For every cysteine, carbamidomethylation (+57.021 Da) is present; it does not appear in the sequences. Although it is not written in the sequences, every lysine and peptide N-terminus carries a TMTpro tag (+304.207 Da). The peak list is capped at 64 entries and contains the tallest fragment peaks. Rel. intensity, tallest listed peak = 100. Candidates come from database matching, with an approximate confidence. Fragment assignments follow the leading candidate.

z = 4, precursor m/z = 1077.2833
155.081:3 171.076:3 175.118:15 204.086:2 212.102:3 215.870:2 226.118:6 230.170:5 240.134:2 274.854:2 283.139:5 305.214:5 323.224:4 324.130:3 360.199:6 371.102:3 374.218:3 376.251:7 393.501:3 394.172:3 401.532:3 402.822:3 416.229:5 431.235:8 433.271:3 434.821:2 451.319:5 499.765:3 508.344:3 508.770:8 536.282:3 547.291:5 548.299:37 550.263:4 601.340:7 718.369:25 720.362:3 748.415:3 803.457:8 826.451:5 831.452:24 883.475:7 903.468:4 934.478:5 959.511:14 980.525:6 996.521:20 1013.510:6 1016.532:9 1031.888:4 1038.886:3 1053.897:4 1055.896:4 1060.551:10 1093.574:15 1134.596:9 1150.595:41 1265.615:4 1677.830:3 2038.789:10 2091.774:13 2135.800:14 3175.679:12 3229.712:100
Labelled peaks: {"175.118": "y1+ +R", "360.199": "y3+ +GQ", "431.235": "y4+ +A", "601.340": "y6+ +GL", "826.451": "y8+ +PQ", "883.475": "y9+ +G", "996.521": "y10+ +P(+15.99)", "1093.574": "y11+ +P", "547.291": "y11++", "1150.595": "y12+ +G", "1265.615": "y13+ +D", "376.251": "b1+ +A", "433.271": "b2+ +G", "548.299": "b3+ +D", "718.369": "b5+ +P(+15.99)G", "831.452": "b6+ +L", "959.511": "b7+ +Q", "1016.532": "b8+ +G", "803.457": "a6+", "155.081": "internal GP", "171.076": "internal P(+15.99)G", "226.118": "internal PQ", "283.139": "internal QGP", "550.263": "internal PP(+15.99)GPQG", "748.415": "internal EKGE", "305.214": "cleaved tag"}
ID: AGDP(+15.99)GLQGPAGAP(+15.99)GEKGEP(+15.99)GDDGPSGLDGPP(+15.99)GPQGLAGQR (30%)

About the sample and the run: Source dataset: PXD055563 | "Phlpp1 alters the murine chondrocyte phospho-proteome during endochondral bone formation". Biological source: Mus musculus. The sample: material: chondrocytes; extract: total protein (unenriched); fraction: 02. Peptides were produced with trypsin as the protease. Acquisition instrument: Orbitrap Fusion Lumos.